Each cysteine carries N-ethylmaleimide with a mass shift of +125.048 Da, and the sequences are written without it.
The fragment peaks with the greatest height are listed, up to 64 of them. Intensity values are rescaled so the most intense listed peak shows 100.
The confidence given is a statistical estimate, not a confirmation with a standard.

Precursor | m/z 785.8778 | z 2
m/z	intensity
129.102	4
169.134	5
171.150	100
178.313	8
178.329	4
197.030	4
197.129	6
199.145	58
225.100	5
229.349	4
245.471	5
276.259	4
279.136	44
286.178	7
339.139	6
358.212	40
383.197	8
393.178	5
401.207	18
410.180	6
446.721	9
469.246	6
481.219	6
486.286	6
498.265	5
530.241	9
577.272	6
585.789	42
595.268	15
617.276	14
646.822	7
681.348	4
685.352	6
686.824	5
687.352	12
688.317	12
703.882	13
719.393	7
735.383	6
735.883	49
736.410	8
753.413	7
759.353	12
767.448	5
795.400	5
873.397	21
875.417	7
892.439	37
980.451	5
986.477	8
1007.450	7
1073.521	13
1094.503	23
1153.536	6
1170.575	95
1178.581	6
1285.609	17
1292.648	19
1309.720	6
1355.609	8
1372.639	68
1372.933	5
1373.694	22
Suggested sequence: VVSDPSLNAASHNPY
Confidence in the match: 99%
Modifications: none
Share of listed intensity explained: 63%
Bond coverage: 12 of 14
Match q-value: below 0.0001
Termini: one end was not made by the enzyme
Order not shown by the fragments: P14-Y15
Labelled peaks:
a2+: 171.150
b2+: 199.145
internal SH: 225.100
y2+: 279.136
b3+: 286.178
b4-H2O+: 383.197
y3+: 393.178
b4+: 401.207
b5+: 498.265
y4+: 530.241
y11-NH3++: 577.272
y11++: 585.789
y5+: 617.276
b13++: 646.822
b14-NH3++: 686.824
y6+: 688.317
y7+: 759.353
b8-NH3+: 795.400
y8+: 873.397
y9+: 986.477
y10+: 1073.521
y11-NH3+: 1153.536
y11+: 1170.575
b12+: 1178.581
y12+: 1285.609
b13+: 1292.648
y13-NH3+: 1355.609
y13+: 1372.639

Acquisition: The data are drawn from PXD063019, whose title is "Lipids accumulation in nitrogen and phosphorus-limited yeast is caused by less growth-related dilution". Organisms in this study: Yarrowia lipolytica and Rhodotorula toruloides. Sample conditions: strain: IFO0880; material: cells; method: label-free data-dependent acquisition, Orbitrap Fusion Lumos. Proteolysis was carried out with trypsin. Fragmentation = HCD.